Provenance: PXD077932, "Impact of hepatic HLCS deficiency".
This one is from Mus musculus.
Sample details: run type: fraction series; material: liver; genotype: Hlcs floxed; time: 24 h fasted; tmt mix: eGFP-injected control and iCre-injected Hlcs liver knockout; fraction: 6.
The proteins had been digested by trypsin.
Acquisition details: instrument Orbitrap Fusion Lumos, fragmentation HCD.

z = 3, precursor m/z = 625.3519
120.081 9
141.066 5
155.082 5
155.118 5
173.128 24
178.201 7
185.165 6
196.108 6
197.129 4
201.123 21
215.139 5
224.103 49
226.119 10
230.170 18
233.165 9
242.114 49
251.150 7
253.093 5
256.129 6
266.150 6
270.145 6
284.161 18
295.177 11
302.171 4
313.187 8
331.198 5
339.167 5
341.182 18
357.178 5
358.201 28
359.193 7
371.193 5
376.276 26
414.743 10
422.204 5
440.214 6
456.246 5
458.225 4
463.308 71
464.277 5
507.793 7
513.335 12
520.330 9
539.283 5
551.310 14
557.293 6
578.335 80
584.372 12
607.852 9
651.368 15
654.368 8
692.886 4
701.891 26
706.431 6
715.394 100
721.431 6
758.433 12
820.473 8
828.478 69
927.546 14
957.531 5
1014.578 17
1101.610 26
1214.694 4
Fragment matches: 376.276 y1+; 463.308 y2+; 578.335 y3+; 715.394 y4+; 358.201 y4++; 828.478 y5+; 414.743 y5++; 927.546 y6+; 464.277 y6++; 1014.578 y7+; 507.793 y7++; 1101.610 y8+; 551.310 y8++; 1214.694 y9+; 607.852 y9++; 651.368 y10++; 701.891 y11++; 758.433 y12++; 359.193 b4+; 692.886 y11-H2O++; 141.066 b2-H2O+; 242.114 b3-H2O+; 341.182 b4-H2O+; 331.198 a4+; 173.128 internal-TV-CO; 197.129 internal-IT-H2O; 201.123 internal-TV; 215.139 internal-IT; 251.150 internal-LH; 253.093 internal-HD; 284.161 internal-TTV-H2O; 302.171 internal-TTV; 230.170 cleaved tag
Best candidate: GTTVITSLSSVLHDSK[+229.1629] (prob. 99%)
Mods: a TMT 6/10/11-plex tag on K16; Chemical formula: C78[13C]4H141N20[15N]O28; Explained intensity: 74%; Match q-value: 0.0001; Species: Mus musculus; Stretches of unproven order: G1-V4